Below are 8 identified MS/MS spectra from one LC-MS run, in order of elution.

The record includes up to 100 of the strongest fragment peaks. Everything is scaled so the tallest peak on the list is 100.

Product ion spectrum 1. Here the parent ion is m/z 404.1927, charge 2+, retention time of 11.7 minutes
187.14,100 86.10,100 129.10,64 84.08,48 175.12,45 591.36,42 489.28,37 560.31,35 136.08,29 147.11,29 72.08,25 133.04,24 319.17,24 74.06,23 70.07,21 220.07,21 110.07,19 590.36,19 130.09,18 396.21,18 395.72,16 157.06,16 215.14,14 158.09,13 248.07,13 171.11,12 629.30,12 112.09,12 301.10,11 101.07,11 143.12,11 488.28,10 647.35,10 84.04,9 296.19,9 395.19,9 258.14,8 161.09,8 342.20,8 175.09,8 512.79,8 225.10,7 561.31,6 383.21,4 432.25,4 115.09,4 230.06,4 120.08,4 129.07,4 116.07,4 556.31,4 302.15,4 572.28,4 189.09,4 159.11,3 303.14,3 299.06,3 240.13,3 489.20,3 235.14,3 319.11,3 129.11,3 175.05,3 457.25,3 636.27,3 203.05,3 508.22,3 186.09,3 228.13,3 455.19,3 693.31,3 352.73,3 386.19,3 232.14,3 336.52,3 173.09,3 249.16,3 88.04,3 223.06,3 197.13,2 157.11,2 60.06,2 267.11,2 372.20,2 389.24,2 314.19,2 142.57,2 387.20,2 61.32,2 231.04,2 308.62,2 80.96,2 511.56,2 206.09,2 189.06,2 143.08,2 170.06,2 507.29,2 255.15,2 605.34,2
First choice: C(cam)SAGISGR
Match probability: 99%
Molecular formula: C30H54N12O12S
Calculated monoisotopic mass: 806.3705 Da
Observed mass: 806.371 Da
Order taken from the database: none
Marked peaks: Imm-L/I 86.10; y1 175.12; y5 489.28; y6 560.31; a1 133.04; y3 319.17; a2 220.07; y1-NH3 158.09; b2 248.07; Imm-R-NH3 112.09; b3-H2O 301.10; y7 647.35; precursor-H2O 2+ 395.19; int. GIS 258.14; y4 432.25; b2-H2O 230.06; y3-NH3 302.15; int. GIS-H2O 240.13; b3 319.11; Imm-R 129.11; y2 232.14; y1-H2O 157.11

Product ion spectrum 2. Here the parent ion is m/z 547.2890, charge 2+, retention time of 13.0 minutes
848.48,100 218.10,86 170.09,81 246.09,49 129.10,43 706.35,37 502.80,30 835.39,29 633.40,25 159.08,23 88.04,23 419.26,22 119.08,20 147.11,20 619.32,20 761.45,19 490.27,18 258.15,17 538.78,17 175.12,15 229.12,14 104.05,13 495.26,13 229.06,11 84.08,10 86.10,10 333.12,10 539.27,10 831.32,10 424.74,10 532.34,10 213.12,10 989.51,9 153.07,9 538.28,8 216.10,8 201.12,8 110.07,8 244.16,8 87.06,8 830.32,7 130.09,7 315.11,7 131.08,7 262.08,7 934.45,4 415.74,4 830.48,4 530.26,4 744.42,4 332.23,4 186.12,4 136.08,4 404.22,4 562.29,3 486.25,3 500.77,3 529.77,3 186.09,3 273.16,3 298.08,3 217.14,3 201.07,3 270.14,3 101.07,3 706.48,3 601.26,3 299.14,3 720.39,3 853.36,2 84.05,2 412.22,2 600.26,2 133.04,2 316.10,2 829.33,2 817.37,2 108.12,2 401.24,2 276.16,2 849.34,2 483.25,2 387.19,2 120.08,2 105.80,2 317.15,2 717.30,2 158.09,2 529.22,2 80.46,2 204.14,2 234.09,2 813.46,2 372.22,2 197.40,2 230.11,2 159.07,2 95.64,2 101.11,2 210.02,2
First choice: NMSQTISGKK
Match probability: 99%
Molecular formula: C44H80N14O16S
Calculated monoisotopic mass: 1092.5597 Da
Observed mass: 1092.563 Da
Order taken from the database: G8-K9
Marked peaks: y8 848.48; a2 218.10; b2 246.09; y1-H2O 129.10; y6 633.40; y4 419.26; y1 147.11; y7 761.45; y9 2+ 490.27; precursor-NH3 2+ 538.78; Imm-M 104.05; b2-NH3 229.06; Imm-K-NH3 84.08; Imm-L/I 86.10; b3 333.12; y8 2+ 424.74; y5 532.34; precursor-H2O 2+ 538.28; int. SQ 216.10; int. IS 201.12; a1 87.06; y1-NH3 130.09; b3-H2O 315.11; y8-H2O 2+ 415.74; y8-H2O 830.48; y7-NH3 744.42; y3 332.23; int. GK 186.12; int. SGK 273.16; Imm-Q 101.07; int. SQT-H2O 299.14; Imm-Q-NH3 84.05; b3-NH3 316.10; y4-H2O 401.24; int. SQT 317.15; y7-H2O 2+ 372.22; int. QT 230.11; Imm-K 101.11
Further peaks fit a co-eluting peptide: SAVESGSAAASR [z=2] - b2 159.08; y1 175.12; b3 258.15; b4 387.19; y4 404.22; y6 562.29; y7 619.32; y8 706.35; y9 835.39

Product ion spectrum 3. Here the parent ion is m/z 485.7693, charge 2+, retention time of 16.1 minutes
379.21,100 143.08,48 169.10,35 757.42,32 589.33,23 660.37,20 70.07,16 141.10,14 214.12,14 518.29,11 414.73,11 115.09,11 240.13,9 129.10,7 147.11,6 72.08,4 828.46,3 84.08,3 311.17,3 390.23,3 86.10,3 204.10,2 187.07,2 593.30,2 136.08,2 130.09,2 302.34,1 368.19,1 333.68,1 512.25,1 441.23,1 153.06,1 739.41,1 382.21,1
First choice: AAAPAAGAGSVK
Match probability: 99%
Molecular formula: C41H71N13O14
Calculated monoisotopic mass: 969.5243 Da
Observed mass: 969.524 Da
Order taken from the database: G7-A8, G9-V11
Marked peaks: y9 2+ 379.21; b2 143.08; int. AP 169.10; y9 757.42; y7 589.33; y8 660.37; Imm-P 70.07; int. AP-CO 141.10; b3 214.12; y6 518.29; y10 2+ 414.73; a2 115.09; int. AAP 240.13; y1-H2O 129.10; y1 147.11; Imm-V 72.08; y10 828.46; Imm-K-NH3 84.08; b4 311.17; y4 390.23; y1-NH3 130.09; int. PAAGA 368.19; y9-H2O 739.41; b5 382.21

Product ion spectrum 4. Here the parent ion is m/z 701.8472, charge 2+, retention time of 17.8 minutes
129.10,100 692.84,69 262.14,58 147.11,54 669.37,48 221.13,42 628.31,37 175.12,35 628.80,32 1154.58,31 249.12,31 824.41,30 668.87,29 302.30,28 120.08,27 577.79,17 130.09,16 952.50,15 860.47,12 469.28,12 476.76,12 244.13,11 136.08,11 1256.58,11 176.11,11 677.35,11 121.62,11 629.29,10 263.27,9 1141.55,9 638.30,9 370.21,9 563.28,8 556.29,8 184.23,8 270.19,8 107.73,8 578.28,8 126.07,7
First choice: FTSDKFESAKDK
Match probability: 99%
Molecular formula: C62H95N15O22
Calculated monoisotopic mass: 1401.6776 Da
Observed mass: 1401.680 Da
Order taken from the database: S3-D4, E7-K10
Marked peaks: y1-H2O 129.10; precursor-H2O 2+ 692.84; y2 262.14; y1 147.11; a2 221.13; y11 2+ 628.31; b11 2+ 628.80; y10 1154.58; b2 249.12; y7 824.41; Imm-F 120.08; y10 2+ 577.79; y1-NH3 130.09; y8 952.50; y8 2+ 476.76; y2-H2O 244.13; b11 1256.58; y6 677.35; b10 1141.55

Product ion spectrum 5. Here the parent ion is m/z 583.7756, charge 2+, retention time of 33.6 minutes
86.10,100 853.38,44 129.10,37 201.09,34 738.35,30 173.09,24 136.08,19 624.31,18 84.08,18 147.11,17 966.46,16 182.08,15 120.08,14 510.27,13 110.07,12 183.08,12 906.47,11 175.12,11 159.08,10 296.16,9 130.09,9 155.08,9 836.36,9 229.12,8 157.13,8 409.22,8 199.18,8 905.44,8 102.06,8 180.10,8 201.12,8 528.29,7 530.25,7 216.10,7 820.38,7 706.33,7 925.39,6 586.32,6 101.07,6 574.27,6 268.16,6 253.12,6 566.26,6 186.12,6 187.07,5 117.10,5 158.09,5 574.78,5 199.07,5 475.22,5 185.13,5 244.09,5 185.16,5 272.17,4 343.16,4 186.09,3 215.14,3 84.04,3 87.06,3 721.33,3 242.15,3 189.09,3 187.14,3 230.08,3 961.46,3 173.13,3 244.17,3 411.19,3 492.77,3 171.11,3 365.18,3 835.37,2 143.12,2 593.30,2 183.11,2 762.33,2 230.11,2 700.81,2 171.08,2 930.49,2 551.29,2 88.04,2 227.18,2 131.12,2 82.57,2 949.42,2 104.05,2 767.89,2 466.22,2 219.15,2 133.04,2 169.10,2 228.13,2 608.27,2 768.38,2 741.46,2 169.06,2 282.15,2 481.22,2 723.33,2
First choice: EALDNNTRAY
Match probability: 99%
Molecular formula: C48H75N15O19
Calculated monoisotopic mass: 1165.5364 Da
Observed mass: 1165.537 Da
Order taken from the database: E1-A2
Marked peaks: Imm-L/I 86.10; y7 853.38; b2 201.09; y6 738.35; a2 173.09; Imm-Y 136.08; y5 624.31; y8 966.46; y1 182.08; y4 510.27; b2-H2O 183.08; b3-H2O 296.16; y7-NH3 836.36; int. LD 229.12; int. AL-CO 157.13; y3 409.22; a1 102.06; int. LD-CO 201.12; int. NT 216.10; y2 253.12; y8-NH3 2+ 475.22; int. AL 185.13; int. LDN 343.16; Imm-E-H2O 84.04; Imm-N 87.06; y6-NH3 721.33; int. DN 230.08; b4-H2O 411.19; y7-H2O 835.37; Imm-D 88.04; y8-NH3 949.42

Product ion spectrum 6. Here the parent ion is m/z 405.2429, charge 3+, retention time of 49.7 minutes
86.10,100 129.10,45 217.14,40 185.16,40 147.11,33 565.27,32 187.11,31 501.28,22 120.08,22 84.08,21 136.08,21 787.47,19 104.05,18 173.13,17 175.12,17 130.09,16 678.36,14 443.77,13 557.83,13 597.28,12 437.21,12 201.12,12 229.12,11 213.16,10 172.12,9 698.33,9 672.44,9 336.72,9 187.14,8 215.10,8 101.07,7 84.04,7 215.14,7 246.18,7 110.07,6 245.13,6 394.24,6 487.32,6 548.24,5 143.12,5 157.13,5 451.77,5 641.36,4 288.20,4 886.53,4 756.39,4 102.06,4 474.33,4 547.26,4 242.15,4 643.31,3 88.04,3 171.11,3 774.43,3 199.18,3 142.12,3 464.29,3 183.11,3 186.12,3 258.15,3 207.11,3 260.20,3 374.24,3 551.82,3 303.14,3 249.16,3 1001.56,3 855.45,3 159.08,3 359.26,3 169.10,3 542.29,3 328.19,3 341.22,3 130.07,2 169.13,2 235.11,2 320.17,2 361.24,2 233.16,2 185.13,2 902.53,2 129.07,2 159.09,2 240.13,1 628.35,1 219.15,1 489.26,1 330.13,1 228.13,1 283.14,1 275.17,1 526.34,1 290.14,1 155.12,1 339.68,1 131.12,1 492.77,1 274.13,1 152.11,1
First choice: VLDVDGKQLVK
Match probability: 99%
Molecular formula: C54H96N14O17
Calculated monoisotopic mass: 1212.7078 Da
Observed mass: 1212.707 Da
Order taken from the database: G6-K7
Marked peaks: Imm-L/I 86.10; y1-H2O 129.10; a2 185.16; y1 147.11; y9 2+ 501.28; Imm-K-NH3 84.08; y7 787.47; y1-NH3 130.09; y8 2+ 443.77; y10 2+ 557.83; b2 213.16; y6 672.44; y6 2+ 336.72; Imm-Q 101.07; Imm-Q-NH3 84.04; y2 246.18; y7 2+ 394.24; y4 487.32; y8 886.53; Imm-D 88.04; y9 1001.56; b8 855.45; y3 359.26; b3 328.19; int. QLV 341.22; int. DVD 330.13; y9-NH3 2+ 492.77

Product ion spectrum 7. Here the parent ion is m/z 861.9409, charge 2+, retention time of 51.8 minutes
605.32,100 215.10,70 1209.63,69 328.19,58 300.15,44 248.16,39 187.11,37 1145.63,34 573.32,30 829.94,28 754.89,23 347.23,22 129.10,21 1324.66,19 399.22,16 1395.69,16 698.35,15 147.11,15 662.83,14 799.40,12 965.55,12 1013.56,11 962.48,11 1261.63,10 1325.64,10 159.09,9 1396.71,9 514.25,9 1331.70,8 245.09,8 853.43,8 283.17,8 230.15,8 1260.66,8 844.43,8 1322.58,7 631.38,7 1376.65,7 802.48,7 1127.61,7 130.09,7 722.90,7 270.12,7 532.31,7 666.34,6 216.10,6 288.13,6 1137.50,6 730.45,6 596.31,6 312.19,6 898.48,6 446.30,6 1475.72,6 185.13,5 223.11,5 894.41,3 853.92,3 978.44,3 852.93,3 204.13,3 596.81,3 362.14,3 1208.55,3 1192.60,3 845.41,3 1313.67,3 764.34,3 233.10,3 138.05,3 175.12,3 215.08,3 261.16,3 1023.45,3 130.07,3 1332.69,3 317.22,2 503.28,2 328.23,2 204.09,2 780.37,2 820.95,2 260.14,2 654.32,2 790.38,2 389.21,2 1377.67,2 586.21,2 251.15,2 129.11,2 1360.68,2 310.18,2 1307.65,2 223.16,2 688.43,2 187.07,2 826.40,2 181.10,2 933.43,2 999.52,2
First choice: DVLADPM(ox)YNNKVVTK
Match probability: 99%
Molecular formula: C75H123N19O25S
Calculated monoisotopic mass: 1721.8658 Da
Observed mass: 1721.867 Da
Order taken from the database: D1-V2, P6-M7, N10-K11
Marked peaks: y10 2+ 605.32; b2 215.10; y10 1209.63; b3 328.19; int. LAD 300.15; y2 248.16; a2 187.11; y10-CH4SO 1145.63; y10-CH4SO 2+ 573.32; precursor-CH4SO 2+ 829.94; y13 2+ 754.89; y3 347.23; y1-H2O 129.10; y11 1324.66; b4 399.22; y12 1395.69; y12 2+ 698.35; y1 147.11; y11 2+ 662.83; y8 965.55; b5 514.25; y12-CH4SO 1331.70; int. PM(ox) 245.09; precursor-NH3 2+ 853.43; y2-H2O 230.15; y11-CH4SO 1260.66; b12 1376.65; y7 802.48; y1-NH3 130.09; y13-CH4SO 2+ 722.90; b2 13C 216.10; y10-H2O 2+ 596.31; y4 446.30; b13 1475.72; int. LA 185.13; precursor-H2O 2+ 852.93; y10-NH3 2+ 596.81; y10-NH3 1192.60; int. PM(ox)YNNK 764.34; b14-NH3 2+ 780.37; y11-NH3 2+ 654.32; y12-H2O 1377.67; b3-H2O 310.18; y6 688.43; int. AD 187.07

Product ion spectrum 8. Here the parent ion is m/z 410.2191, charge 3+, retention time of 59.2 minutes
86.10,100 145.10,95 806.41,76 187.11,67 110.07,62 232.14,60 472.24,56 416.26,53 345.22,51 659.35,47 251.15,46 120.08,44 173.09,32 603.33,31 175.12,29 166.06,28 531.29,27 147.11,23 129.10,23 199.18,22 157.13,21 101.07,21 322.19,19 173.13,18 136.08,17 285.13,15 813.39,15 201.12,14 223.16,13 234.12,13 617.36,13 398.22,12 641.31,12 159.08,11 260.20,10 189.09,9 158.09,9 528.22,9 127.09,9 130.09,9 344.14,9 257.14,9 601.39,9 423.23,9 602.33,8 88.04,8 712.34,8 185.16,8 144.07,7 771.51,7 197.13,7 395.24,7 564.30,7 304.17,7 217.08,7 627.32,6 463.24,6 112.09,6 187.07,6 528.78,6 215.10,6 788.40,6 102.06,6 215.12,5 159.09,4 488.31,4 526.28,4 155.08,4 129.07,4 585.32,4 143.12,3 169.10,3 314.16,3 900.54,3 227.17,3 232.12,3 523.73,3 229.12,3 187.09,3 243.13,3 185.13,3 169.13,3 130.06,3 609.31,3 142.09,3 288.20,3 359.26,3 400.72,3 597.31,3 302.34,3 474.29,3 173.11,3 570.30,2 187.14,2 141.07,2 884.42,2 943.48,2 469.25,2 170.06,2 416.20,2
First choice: TAIHFGADALGR
Match probability: 99%
Molecular formula: C54H85N17O16
Calculated monoisotopic mass: 1227.6360 Da
Observed mass: 1227.635 Da
Order taken from the database: none
Marked peaks: Imm-L/I 86.10; a2 145.10; y8 806.41; Imm-H 110.07; y2 232.14; y9 2+ 472.24; y4 416.26; y3 345.22; y7 659.35; int. IH 251.15; Imm-F 120.08; b2 173.09; y1 175.12; y5 531.29; int. AI-CO 157.13; int. GA-CO 101.07; int. AIH 322.19; int. HF 285.13; b8 813.39; int. IH-CO 223.16; int. IHF 398.22; int. AD-CO 159.08; y1-NH3 158.09; y5-H2O 2+ 257.14; b4 423.23; y6 602.33; Imm-D 88.04; a4 395.24; y11 2+ 564.30; b6 627.32; y9-H2O 2+ 463.24; Imm-R-NH3 112.09; int. AD 187.07; y10 2+ 528.78; y8-H2O 788.40; y2-NH3 215.12; b2-H2O 155.08; int. GA 129.07; b6 2+ 314.16; int. AI 185.13; b6-H2O 609.31; y3 2+ 173.11; b5 570.30; b9 884.42; y9 943.48; int. AIHF 469.25

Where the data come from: The proteins had been digested by trypsin.